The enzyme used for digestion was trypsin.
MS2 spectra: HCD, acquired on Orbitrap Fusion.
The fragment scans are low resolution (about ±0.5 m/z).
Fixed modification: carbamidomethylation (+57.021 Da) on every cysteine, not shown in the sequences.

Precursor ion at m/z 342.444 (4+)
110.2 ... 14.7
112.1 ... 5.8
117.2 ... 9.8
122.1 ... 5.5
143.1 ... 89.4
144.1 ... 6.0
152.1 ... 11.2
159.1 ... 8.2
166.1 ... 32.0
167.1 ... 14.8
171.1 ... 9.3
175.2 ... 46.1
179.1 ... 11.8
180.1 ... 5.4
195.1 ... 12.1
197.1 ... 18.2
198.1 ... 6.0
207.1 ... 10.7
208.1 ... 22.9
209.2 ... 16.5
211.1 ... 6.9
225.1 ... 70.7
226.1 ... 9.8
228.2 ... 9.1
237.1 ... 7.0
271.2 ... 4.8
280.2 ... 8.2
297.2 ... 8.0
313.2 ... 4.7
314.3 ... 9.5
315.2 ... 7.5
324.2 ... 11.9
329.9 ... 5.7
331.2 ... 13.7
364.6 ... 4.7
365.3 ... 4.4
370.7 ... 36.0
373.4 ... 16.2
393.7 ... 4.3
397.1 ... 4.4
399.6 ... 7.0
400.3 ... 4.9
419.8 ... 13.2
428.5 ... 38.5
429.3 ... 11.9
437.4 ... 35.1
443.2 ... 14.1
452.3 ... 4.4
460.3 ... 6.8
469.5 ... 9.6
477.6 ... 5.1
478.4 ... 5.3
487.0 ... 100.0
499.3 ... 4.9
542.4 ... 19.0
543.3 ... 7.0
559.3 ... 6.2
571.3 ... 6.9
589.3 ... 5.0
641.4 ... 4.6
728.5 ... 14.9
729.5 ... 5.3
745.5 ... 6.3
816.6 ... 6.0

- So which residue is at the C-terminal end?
  Arginine, written R.

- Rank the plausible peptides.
  GLSHVQSVVERR - 0.99

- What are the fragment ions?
  imm H at 110.2 | a2 at 143.1 | y2^2 at 166.1 | b2 at 171.1 | y1 at 175.2 | y4^2 at 280.2 | y2-H2O at 313.2 | y2-NH3 at 314.3 | y2 at 331.2 | y9^3 at 370.7 | y6^2 at 373.4 | y7^2 at 437.4 | y3-NH3 at 443.2 | y3 at 460.3 | y8^2 at 487.0 | y4-NH3 at 542.4 | y4-NH3 iso1 at 543.3 | y4 at 559.3 | y5-NH3 at 641.4 | y6 at 745.5

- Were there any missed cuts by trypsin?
  Total missed: 1 (after R11).